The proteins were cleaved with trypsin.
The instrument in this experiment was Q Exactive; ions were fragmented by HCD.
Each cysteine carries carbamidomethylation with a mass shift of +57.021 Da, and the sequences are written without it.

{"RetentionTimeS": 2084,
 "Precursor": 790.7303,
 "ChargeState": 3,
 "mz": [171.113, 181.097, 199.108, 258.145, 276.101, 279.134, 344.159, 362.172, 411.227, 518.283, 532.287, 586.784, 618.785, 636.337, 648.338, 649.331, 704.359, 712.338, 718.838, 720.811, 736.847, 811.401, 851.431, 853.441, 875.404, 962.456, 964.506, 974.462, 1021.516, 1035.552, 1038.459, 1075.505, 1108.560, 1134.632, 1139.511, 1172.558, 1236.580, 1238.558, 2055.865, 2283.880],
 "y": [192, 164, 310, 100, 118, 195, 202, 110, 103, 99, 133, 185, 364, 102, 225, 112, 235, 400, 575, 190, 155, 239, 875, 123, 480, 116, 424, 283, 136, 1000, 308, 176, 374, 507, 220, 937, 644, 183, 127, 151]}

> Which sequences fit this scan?
KEAFLDFLAVPTYYSM(ox)AM(ox)LK, 0.99

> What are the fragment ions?
171.113,internal AV
181.097,internal PT-18
199.108,internal PT
258.145,b(2)
344.159,internal PTY-18
362.172,internal PTY
518.283,b(9)^2
586.784,y(10)-64^2
618.785,y(10)^2
648.338,y(6)-64
704.359,b(6)
712.338,y(6)
811.401,y(7)-64
851.431,b(7)
875.404,y(7)
964.506,b(8)
974.462,y(8)-64
1021.516,y(17)^2
1035.552,b(9)
1038.459,y(8)
1134.632,b(10)
1139.511,y(9)
1236.580,y(10)

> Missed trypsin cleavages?
It contains 1, located after K1.

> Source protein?
Fasciclin-like arabinogalactan protein 1 (FLA1, Q9FM65, Arabidopsis thaliana), residues 246 to 265 (shared; other genes: 4).

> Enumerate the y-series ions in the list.
y6, y7, y8, y9, y10 and y17.